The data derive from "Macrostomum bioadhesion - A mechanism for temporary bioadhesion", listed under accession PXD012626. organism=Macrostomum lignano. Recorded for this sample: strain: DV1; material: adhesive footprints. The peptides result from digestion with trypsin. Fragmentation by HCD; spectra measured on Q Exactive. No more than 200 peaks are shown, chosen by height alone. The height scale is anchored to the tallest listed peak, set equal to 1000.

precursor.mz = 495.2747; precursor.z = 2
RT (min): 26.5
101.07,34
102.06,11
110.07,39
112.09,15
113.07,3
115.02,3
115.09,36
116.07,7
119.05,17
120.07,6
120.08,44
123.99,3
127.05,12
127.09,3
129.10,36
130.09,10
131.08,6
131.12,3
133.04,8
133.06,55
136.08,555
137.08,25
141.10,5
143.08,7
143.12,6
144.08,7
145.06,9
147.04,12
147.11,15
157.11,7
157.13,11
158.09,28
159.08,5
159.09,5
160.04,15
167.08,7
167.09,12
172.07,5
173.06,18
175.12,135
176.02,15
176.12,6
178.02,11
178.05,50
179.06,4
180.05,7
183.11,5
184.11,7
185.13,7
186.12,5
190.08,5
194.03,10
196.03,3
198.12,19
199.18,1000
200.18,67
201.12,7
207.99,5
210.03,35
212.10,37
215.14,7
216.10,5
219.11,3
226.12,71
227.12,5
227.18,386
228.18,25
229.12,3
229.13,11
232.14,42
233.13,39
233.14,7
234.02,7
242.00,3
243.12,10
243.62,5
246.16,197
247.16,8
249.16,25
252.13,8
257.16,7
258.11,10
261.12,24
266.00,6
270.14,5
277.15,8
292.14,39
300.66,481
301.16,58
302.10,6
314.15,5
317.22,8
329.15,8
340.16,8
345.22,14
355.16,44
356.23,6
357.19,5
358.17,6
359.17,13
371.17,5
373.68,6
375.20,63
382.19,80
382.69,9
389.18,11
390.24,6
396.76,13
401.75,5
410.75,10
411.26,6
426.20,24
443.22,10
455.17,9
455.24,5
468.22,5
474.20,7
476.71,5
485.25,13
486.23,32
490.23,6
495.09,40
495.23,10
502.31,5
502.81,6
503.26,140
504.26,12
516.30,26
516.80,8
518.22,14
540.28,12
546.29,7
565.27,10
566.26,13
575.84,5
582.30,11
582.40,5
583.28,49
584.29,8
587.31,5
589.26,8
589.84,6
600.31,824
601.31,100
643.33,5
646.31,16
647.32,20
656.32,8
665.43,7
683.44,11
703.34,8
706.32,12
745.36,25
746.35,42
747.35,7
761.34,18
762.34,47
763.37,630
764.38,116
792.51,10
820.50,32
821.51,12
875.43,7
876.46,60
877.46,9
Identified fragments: y1 at 175.12 | y2 at 246.16 | y3 at 375.20 | y4 at 503.26 | y4^2+ at 252.13 | y5 at 600.31 | y5^2+ at 300.66 | y6 at 763.37 | y6^2+ at 382.19 | y7 at 876.46 | b2 at 227.18 | b3 at 390.24 | y1-18 at 157.11 | y1-17 at 158.09 | y2-17 at 229.13 | y3-18 at 357.19 | y3-17 at 358.17 | y4-18 at 485.25 | y4-17 at 486.23 | y4-18^2+ at 243.12 | y4-17^2+ at 243.62 | y5-18 at 582.30 | y5-17 at 583.28 | y5-17^2+ at 292.14 | y6-18 at 745.36 | y6-17 at 746.35 | y6-17^2+ at 373.68 | a2 at 199.18 | int(PQ-28) at 198.12 | int(PQ) at 226.12 | int(YP-28) at 233.13 | int(IY-28) at 249.16 | int(QE) at 258.11 | int(YP) at 261.12 | int(IY) at 277.15 | int(QEA) at 329.15 | int(PQE) at 355.16 | int(YPQ) at 389.18 | int(PQEA) at 426.20 | int(YPQE) at 518.22 | imm(Q) at 101.07 | imm(E) at 102.06 | imm(R-17) at 112.09 | imm(Y) at 136.08 | imm(Y) isotope at 137.08 | y1 isotope at 176.12 | a2 isotope at 200.18 | int(PQ) isotope at 227.12 | b2 isotope at 228.18 | y2 isotope at 247.16 | y5^2+ isotope at 301.16 | y6^2+ isotope at 382.69 | y4 isotope at 504.26 | y5-17 isotope at 584.29 | y5 isotope at 601.31 | y6-17 isotope at 747.35 | y6 isotope at 764.38 | y7 isotope at 877.46
Match: LIYPQEAR
Certainty: 99%
Modifications: none
Formula: C45H72N12O13
Monoisotopic mass: 988.5342 Da
Precursor mass error: +0.7 ppm
Share of listed intensity explained: 82%
Backbone bonds with an ion: 7 of 7
Precursor neutral mass: 988.535 Da